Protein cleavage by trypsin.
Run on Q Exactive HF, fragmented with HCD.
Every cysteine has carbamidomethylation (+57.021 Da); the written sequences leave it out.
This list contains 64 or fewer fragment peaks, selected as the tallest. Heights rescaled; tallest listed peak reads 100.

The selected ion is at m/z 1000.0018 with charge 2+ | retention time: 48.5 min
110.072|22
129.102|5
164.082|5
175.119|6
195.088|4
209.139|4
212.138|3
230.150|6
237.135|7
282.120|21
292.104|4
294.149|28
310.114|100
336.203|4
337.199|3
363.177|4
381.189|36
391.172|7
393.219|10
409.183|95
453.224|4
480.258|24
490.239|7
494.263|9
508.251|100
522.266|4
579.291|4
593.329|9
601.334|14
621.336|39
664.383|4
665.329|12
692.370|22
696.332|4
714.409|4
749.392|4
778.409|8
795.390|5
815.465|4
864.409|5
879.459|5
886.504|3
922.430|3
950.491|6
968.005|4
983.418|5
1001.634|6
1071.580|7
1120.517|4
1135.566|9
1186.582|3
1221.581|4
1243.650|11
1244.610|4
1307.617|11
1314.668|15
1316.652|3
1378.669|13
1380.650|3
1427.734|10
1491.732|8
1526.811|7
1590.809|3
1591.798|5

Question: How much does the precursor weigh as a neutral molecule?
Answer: The calculation (m/z − 1.00728) × 2 returns 1997.989 Da.

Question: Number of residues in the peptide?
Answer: A total of 20 residues.

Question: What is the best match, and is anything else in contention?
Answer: N[+0.9840]GHVVIAGDGQATLGNTVM[+15.9949]K
Estimated confidence: 98%

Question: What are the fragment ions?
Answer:
ion	m/z
b5+	508.251
b3+	310.114
b4+	409.183
b6+	621.336
a4+	381.189
y2+	294.149
a5+	480.258
b7+	692.370
immonium H	110.072
a3+	282.120
y14-CH4SO+	1314.668
y14+	1378.669
y6+	665.329
y13+	1307.617
y3+	393.219
y4+	494.263
y11+	1135.566
y15+	1491.732
y7+	778.409
b4-H2O+	391.172
HV internal	237.135
y11-CH4SO+	1071.580
y16-CH4SO+	1526.811
b5-H2O+	490.239
y9+	950.491
y2-CH4SO+	230.150
y1-H2O+	129.102
b9+	864.409
y8+	879.459
b17-NH3++	795.390
b3-H2O+	292.104
b12+	1120.517
y8-CH4SO+	815.465
b13+	1221.581
GH internal	195.088
b8+	749.392
HV-CO internal	209.139
HVV internal	336.203
y7-CH4SO+	714.409
b14-H2O+	1316.652
y16+	1590.809

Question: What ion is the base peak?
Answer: The peak at m/z 508.251 belongs to b5+, i.e. the first 5 residues (NGHVV), charge 1+.

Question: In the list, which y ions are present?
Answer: y2, y3, y4, y6, y7, y8, y9, y11, y13, y14, y15 and y16.

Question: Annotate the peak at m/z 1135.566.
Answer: m/z 1135.566: y11+, the last 11 residues (GQATLGNTVMK), charge 1+.

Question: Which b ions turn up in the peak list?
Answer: b3, b4, b5, b6, b7, b8, b9, b12 and b13.